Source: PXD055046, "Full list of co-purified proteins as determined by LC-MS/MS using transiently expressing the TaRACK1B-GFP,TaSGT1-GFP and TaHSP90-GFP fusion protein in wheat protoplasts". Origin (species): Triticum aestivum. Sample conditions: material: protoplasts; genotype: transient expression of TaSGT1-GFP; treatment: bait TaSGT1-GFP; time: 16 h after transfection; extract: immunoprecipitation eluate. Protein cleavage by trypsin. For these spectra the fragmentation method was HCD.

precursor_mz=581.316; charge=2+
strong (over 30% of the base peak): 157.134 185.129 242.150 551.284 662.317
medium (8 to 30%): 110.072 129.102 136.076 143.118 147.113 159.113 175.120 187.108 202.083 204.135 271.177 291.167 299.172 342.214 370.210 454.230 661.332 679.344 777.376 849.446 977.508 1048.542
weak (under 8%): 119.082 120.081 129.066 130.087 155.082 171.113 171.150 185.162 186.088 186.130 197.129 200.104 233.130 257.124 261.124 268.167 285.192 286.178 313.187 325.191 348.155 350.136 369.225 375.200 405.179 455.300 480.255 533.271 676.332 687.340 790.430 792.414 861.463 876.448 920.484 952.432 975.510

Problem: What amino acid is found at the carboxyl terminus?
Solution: The residue is lysine (K).

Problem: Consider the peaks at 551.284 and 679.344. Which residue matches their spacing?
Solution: A residue mass of 128.059, that of glutamine (Q), matches the observed gap of 128.060.

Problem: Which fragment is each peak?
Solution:
147.113,y1 +K
204.135,y2 +G
291.167,y3 +S
454.230,y4 +Y
551.284,y5 +P
679.344,y6 +Q
849.446,y8 +GI
920.484,y9 +A
977.508,y10 +G
1048.542,y11 +A
185.129,b2 +LA
242.150,b3 +G
313.187,b4 +A
370.210,b5 +G
129.102,y1-H2O
130.087,y1-NH3
187.108,y2-NH3
533.271,y5-H2O
661.332,y6-H2O
662.317,y6-NH3
480.255,y10-H2O^2
157.134,a2
285.192,a4
342.214,a5
129.066,internal AG
143.118,internal GI-CO
171.113,internal GI
186.088,internal GAG
200.104,internal AGA
233.130,internal PY-CO
257.124,internal AGAG
261.124,internal PY
299.172,internal GIQ
348.155,internal PYS
405.179,internal PYSG
136.076,immonium Y
186.130,b2 M+1

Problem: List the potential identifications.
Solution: LAGAGIQPYSGK, very strong

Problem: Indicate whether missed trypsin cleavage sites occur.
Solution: Zero.

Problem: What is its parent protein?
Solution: Alanine--tRNA ligase (LOC123099269, A0A3B6UB30), residues 327 to 338 (other genes whose proteins hold it: 5).